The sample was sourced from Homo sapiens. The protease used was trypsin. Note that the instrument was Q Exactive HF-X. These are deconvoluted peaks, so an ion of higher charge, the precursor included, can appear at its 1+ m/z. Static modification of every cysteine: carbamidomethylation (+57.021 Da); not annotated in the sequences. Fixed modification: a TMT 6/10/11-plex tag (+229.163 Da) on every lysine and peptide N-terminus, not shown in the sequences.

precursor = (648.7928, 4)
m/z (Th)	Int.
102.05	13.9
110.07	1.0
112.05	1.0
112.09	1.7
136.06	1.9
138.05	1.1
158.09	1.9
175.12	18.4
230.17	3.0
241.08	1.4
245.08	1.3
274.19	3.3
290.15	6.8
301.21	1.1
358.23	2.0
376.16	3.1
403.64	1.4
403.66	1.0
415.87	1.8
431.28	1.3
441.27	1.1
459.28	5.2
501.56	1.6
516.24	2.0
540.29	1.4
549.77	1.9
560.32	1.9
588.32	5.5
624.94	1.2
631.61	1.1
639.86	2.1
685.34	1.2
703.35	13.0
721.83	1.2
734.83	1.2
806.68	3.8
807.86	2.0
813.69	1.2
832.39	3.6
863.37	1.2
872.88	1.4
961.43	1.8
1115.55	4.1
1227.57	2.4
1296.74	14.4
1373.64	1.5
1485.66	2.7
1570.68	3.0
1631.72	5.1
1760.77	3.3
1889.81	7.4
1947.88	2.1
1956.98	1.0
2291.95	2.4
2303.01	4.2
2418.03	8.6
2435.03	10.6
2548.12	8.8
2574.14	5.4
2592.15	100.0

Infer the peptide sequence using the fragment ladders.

The precursor's neutral mass is 2591.142 Da, given m/z 648.7928 and charge 4+.

y series from the C-terminal end, starting value H2O + H+ (19.018):
y1 175.12: +156.10 = R
y2 290.15: +115.03 = D
y4 516.24: +226.09 = perhaps E + P (order unknown)
y(n) 1115.55: +599.31 = a gap of unknown composition
y(n) 1373.64: +258.09 = a gap consistent with E + E
y(n) 1631.72: +258.08 = a gap consistent with E + E
y(n) 1760.77: +129.05 = E
y(n) 1889.81: +129.04 = E
y(n) 2291.95: +402.14 = a gap of unknown composition
Spacing between the final y ion and MH+: 300.20 = A with the terminal +229.16

b series, N-terminal residue first, counted from a proton (1.007):
b1 301.21: +300.20 = A with the terminal +229.16
b2 358.23: +57.02 = G
b3 459.28: +101.05 = T
b4 588.32: +129.04 = E
b5 703.35: +115.03 = D
b6 832.39: +129.04 = E
b7 961.43: +129.04 = E
b(n) 2303.01: +1341.58 = a gap of unknown composition
b(n) 2418.03: +115.02 = D
Spacing between the final b ion and MH+ minus water: 156.11 = R

Combined: AGTEDEE(258.08 Da)(258.09 Da)(599.31 Da)(226.09 Da)DR. These steps give only the mass of each gap.

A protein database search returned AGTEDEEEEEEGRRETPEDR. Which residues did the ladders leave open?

Gap 258.08 -> EE (258.085)
Gap 258.09 -> EE (258.085)
Gap 599.31 -> GRRET (599.314)
Gap 226.09 -> PE (226.095)
Total: 2591.142 Da calculated, 2591.142 Da from the precursor.

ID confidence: 99%
Peak labels: {"y1": 175.12, "y2": 290.15, "y4": 516.24, "y9": 1115.55, "y11": 1373.64, "y12+++": 501.56, "y13": 1631.72, "y14": 1760.77, "y15": 1889.81, "y19": 2291.95, "b1": 301.21, "b2": 358.23, "b3": 459.28, "b4": 588.32, "b5": 703.35, "b6": 832.39, "b7": 961.43, "b18": 2303.01, "b19": 2418.03, "b19+++": 806.68, "y1-NH3": 158.09, "y9-NH3++": 549.77, "y10-NH3": 1227.57, "y12-NH3": 1485.66, "y13-NH3++": 807.86, "b3-H2O": 441.27, "b5-H2O": 685.34, "a3": 431.28, "a4": 560.32, "precursor": 2592.15, "E immonium": 102.05, "R-NH3 immonium": 112.09, "tag ion": 230.17}